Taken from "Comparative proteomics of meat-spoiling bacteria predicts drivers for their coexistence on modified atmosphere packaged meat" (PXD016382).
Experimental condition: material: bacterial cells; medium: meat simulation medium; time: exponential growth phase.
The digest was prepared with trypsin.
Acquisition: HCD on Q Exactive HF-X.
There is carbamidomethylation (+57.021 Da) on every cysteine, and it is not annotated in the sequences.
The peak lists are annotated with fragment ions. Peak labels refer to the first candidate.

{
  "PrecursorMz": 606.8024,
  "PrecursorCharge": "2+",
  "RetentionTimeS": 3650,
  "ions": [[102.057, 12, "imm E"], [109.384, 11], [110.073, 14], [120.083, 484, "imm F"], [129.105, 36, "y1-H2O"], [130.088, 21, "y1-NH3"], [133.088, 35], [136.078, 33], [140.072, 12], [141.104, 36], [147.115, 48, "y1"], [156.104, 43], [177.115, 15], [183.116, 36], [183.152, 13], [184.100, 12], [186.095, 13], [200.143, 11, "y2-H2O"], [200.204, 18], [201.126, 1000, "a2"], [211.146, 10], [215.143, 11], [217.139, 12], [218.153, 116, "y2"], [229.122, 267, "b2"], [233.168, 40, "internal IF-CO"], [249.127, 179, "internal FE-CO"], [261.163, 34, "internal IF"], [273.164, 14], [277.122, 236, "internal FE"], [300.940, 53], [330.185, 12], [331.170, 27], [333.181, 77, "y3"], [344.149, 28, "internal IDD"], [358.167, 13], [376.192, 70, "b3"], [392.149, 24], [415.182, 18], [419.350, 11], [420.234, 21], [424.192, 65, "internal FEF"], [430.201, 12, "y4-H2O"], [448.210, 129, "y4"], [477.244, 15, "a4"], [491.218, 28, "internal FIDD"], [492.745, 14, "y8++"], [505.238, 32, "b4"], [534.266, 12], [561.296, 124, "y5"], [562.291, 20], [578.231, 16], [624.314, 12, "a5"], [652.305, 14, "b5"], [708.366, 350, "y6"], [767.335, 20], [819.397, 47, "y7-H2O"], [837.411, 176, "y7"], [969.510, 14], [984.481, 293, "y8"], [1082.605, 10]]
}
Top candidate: DIFEFIDDAK
P(correct): 99%
PTMs: none
Formula: C56H81N11O19
Theoretical neutral mass: 1211.5710 Da
Intensity explained: 87%
Bonds covered: 8 of 9
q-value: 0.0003
From protein: 2'3' and 3'5' cyclic nucleotide monophosphates phosphodiesterase involved in biofilm formation (pdeB, A0A1D2KHD5)
Residues: 74-83
Precursor neutral mass: 1211.590 Da
Order not fixed by the main ion series: D1-I2